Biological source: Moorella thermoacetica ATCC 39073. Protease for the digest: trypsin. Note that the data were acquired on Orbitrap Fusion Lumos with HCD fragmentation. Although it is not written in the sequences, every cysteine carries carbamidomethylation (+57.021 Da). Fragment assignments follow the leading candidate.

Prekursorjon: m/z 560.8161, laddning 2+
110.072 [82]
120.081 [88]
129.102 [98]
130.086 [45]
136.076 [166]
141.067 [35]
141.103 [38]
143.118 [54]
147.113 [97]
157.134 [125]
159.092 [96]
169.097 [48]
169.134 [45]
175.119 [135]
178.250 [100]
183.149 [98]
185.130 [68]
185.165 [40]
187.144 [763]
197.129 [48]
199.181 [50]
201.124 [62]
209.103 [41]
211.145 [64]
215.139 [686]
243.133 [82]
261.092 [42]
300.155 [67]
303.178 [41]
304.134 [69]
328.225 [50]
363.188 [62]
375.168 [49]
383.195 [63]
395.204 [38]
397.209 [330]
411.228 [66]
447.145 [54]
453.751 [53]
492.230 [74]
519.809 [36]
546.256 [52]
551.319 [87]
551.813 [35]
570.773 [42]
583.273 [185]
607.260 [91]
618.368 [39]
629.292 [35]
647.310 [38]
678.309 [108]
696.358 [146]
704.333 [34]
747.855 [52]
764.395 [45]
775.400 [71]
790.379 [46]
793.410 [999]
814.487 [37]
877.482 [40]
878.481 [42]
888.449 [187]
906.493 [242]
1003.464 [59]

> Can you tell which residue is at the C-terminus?
Lysine, i.e. K.

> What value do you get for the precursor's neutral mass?
Neutral mass = 2 × (m/z − 1.00728) = 1119.618 Da.

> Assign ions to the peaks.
{"147.113": "y1+ +K", "411.228": "y3+ +YT", "583.273": "y5+ +GD", "696.358": "y6+ +L", "793.410": "y7+ +P", "397.209": "y7++", "906.493": "y8+ +L", "453.751": "y8++", "215.139": "b2+ +TL", "328.225": "b3+ +L", "129.102": "y1-H2O+", "130.086": "y1-NH3+", "775.400": "y7-H2O+", "197.129": "b2-H2O+", "187.144": "a2+", "551.813": "precursor-H2O++", "183.149": "int LP-CO", "211.145": "int LP", "383.195": "int PLGD", "546.256": "int PLGDY", "136.076": "Y immonium"}

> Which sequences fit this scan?
* TLLPLGDYTK (near certain, 99%)

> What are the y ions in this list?
y1, y3, y5, y6, y7 and y8.

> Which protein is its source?
tRNA-specific 2-thiouridylase MnmA (mnmA, Q2RHY7), residues 163 to 172 (other genes whose proteins hold it: 1).